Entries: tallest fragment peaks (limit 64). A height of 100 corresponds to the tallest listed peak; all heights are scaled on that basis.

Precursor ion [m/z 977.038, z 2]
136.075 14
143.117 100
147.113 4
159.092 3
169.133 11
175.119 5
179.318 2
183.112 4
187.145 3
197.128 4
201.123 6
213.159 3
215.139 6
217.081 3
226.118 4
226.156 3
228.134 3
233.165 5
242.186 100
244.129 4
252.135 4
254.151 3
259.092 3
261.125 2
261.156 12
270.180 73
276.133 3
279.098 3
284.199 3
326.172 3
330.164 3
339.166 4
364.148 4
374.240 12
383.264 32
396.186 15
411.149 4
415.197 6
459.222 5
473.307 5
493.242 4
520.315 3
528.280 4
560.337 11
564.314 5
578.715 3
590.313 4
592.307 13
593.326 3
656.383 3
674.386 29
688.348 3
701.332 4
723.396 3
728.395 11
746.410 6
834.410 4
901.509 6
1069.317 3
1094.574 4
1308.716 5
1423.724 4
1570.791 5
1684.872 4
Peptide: [Carbamidomethyl]-IVLFDTLLEEYSVLNK, 0.75 or none of these, 0.25
Neutral mass: 1952.061 Da
Fragment annotation: imm. Y = 136.075 | a1 = 143.117 | y1 = 147.113 | internal TL-CO = 187.145 | internal TL-H2O = 197.128 | internal VL = 213.159 | internal TL = 215.139 | internal DT = 217.081 | internal LN = 228.134 | a2 = 242.186 | y2-NH3 = 244.129 | internal EE = 259.092 | y2 = 261.156 | b2 = 270.180 | internal DTL = 330.164 | internal FDT = 364.148 | y3 = 374.240 | b3 = 383.264 | y4 = 473.307 | y5 = 560.337 | y6 = 723.396 | b6-H2O = 728.395 | b6 = 746.410 | y9 = 1094.574 | y11 = 1308.716 | y12 = 1423.724 | y13 = 1570.791

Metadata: The biological source of the sample is Homo sapiens. The sample: strain: UM-UC-3; material: cultured cells; genotype: empty vector control; health: urothelial carcinoma; medium: DMEM GlutaMAX with 10% fetal calf serum. The sample was digested using trypsin. These are HCD spectra acquired on Q Exactive.